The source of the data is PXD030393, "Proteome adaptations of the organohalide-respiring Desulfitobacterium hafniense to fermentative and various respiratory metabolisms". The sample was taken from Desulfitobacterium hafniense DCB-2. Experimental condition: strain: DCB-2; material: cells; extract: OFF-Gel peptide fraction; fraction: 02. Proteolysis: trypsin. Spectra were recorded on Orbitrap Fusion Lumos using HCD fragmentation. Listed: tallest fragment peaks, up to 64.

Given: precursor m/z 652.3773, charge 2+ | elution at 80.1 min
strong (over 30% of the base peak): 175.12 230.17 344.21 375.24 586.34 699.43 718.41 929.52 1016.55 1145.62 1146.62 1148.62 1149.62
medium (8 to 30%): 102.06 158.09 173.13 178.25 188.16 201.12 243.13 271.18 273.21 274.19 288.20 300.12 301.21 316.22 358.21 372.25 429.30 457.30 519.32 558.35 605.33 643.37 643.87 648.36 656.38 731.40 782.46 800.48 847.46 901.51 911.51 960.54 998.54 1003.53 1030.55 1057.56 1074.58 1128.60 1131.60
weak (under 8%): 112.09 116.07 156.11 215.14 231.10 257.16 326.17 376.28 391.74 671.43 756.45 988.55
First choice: (tmt)-NLELTESIR (0.99)
PTMs: a TMT 6/10/11-plex tag on the N-terminus | Elemental formula: C53[13C]4H99N14[15N]O19 | Calculated mass: 1302.7346 Da | Protein match: DNA mismatch repair protein MutS (mutS, Q24X61) | Measured neutral mass: 1302.740 Da
Fragment ions: 102.06 Imm-E, 112.09 Imm-R-NH3, 158.09 y1-NH3+, 173.13 internal SI-CO, 175.12 y1+, 201.12 internal SI, 215.14 internal LT, 230.17 cleaved tag, 231.10 internal TE, 243.13 internal LE, 271.18 y2-NH3+, 288.20 y2+, 316.22 a1+, 344.21 b1+, 358.21 y3-NH3+, 375.24 y3+, 429.30 a2+, 457.30 b2+, 558.35 a3+, 586.34 b3+, 605.33 y5+, 643.37 precursor-H2O++, 643.87 precursor-NH3++, 671.43 a4+, 699.43 b4+, 718.41 y6+, 782.46 b5-H2O+, 800.48 b5+, 847.46 y7+, 911.51 b6-H2O+, 929.52 b6+, 960.54 y8+, 988.55 a7+, 998.54 b7-H2O+, 1016.55 b7+